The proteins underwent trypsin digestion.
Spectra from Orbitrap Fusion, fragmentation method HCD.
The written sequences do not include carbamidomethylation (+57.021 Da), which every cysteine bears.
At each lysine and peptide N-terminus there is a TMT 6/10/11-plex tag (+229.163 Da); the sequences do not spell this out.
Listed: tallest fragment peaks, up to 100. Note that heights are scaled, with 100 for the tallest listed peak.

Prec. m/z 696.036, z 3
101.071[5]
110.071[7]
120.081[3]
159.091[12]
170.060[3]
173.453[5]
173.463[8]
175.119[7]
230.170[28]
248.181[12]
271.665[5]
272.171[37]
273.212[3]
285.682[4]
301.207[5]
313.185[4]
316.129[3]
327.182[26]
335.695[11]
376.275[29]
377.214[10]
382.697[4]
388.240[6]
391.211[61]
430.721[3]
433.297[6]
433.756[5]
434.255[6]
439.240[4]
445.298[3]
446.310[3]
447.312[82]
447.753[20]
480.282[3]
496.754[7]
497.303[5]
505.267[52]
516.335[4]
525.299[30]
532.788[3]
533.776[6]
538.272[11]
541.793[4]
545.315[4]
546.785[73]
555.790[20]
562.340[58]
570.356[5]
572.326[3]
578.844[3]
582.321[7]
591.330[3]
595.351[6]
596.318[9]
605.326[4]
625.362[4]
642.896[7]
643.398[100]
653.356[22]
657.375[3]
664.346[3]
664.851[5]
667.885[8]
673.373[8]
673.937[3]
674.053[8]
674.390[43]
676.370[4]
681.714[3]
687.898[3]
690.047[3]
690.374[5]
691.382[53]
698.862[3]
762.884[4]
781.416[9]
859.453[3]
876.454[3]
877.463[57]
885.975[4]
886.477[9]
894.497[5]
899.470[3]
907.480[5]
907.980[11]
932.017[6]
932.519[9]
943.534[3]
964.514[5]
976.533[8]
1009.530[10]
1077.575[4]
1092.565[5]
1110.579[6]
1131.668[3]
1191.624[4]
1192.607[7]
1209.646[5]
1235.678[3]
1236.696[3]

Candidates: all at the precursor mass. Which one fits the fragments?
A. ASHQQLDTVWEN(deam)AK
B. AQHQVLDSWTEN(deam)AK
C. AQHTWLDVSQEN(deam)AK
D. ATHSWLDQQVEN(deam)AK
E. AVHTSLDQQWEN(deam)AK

A, sequence ASHQQLDTVWEN(deam)AK. How many b and y ions match? 24 for A, 6 for B, 6 for C, 6 for D and 10 for E.

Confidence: 0.99
Fragment ions: 376.275: y1; 447.312: y2; 562.340: y3; 691.382: y4; 877.463: y5; 976.533: y6; 1077.575: y7; 1192.607: y8; 301.207: b1; 388.240: b2; 525.299: b3; 653.356: b4; 327.182: b4^2; 781.416: b5; 391.211: b5^2; 894.497: b6; 447.753: b6^2; 1009.530: b7; 505.267: b7^2; 1110.579: b8; 555.790: b8^2; 1209.646: b9; 605.326: b9^2; 762.884: b11^2; 545.315: y3-17; 673.373: y4-18; 859.453: y5-18; 430.721: y5-17^2; 382.697: b5-17^2; 496.754: b7-17^2; 1092.565: b8-18; 546.785: b8-18^2; 1191.624: b9-18; 596.318: b9-18^2; 273.212: a1; 497.303: a3; 625.362: a4; 316.129: internal WE; 101.071: imm. Q; 110.071: imm. H; 159.091: imm. W; 230.170: intact tag